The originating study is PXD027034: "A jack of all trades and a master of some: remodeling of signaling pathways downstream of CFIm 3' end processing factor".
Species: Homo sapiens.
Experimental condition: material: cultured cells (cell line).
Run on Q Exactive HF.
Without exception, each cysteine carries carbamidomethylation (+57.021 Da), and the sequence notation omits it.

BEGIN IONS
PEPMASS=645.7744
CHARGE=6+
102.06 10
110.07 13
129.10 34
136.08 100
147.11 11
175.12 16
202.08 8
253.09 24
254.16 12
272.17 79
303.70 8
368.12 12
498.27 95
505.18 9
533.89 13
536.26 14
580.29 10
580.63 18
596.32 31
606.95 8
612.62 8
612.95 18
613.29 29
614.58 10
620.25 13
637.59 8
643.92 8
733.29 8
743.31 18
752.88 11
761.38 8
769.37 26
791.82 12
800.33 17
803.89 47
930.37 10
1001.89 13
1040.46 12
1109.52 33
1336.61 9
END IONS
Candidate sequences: unknown